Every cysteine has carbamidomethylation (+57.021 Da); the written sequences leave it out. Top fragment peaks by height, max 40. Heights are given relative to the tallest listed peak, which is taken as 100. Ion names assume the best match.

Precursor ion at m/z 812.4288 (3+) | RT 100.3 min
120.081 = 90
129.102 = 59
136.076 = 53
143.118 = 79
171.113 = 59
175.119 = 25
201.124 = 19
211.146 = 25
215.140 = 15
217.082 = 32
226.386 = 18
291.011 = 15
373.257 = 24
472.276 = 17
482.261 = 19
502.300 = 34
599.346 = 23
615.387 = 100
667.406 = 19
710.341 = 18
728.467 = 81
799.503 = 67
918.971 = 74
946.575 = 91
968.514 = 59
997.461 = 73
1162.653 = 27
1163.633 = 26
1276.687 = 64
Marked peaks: y1 +R = 175.119, y3 +VV = 373.257, y4 +E = 502.300, y5 +L = 615.387, y6 +I = 728.467, y7 +A = 799.503, y8 +F = 946.575, y10 +SE = 1162.653, y11 +N = 1276.687, y16(2+) = 918.971, y17(2+) +V = 968.514, b2 +GL = 171.113, b6 = 599.346, b5-H2O = 482.261, a2 = 143.118, internal VT = 201.124, internal LT = 215.140, internal TD = 217.082, imm(F) = 120.081
Peptide call: GLTDLVTDTDKNSEFAILEVVR, probability 0.99
Monoisotopic mass: 2434.2591 Da
Error: +2.2 ppm
Share of listed intensity explained: 75%
Protein's organism: Solanum lycopersicum
Observed mass: 2434.265 Da

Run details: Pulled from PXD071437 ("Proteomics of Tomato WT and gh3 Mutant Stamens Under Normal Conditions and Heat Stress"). The sample was taken from Solanum lycopersicum. Recorded for this sample: strain: Micro-Tom; material: stamens from 10 mm floral buds. Enzyme used for proteolysis: trypsin. Mass spectrometer: Q Exactive.